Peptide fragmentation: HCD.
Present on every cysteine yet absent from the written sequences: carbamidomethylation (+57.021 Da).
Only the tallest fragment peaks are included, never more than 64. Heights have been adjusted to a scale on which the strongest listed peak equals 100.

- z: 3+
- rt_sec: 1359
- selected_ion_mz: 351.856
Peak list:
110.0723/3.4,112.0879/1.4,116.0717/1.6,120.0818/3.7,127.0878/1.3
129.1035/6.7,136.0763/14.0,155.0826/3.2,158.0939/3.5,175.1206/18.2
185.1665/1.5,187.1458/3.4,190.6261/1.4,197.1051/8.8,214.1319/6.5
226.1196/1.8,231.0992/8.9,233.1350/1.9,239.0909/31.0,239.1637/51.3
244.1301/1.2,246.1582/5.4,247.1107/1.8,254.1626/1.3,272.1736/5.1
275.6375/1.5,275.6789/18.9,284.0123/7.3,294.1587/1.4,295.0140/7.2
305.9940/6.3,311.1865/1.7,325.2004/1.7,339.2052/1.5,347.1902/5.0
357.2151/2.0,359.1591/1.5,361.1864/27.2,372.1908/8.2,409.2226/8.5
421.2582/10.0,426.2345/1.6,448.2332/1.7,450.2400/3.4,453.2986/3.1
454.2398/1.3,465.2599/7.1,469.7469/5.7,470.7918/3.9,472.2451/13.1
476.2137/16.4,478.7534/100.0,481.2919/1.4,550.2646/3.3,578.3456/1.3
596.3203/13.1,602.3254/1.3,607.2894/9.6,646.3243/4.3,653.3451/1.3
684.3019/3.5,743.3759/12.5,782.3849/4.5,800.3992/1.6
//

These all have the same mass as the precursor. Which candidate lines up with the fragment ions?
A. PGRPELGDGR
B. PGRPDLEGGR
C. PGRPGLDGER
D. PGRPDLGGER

Best fit: C
b and y ions matched in the spectrum: 8 for A, 8 for B, 14 for C and 10 for D.

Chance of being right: 99%
Marked peaks: 112.0879 [imm. R-NH3]; 127.0878 [a2]; 155.0826 [b2]; 158.0939 [y1-NH3]; 175.1206 [y1]; 214.1319 [int. GR]; 233.1350 [b5^2]; 254.1626 [int. RP]; 294.1587 [b3-NH3]; 311.1865 [b3]; 347.1902 [b7^2]; 361.1864 [y3]; 372.1908 [y7^2]; 448.2332 [b5-NH3]; 450.2400 [y8^2]; 465.2599 [b5]; 469.7469 [y9-H2O^2]; 476.2137 [y4]; 478.7534 [y9^2]; 578.3456 [b6]; 646.3243 [y6]; 743.3759 [y7]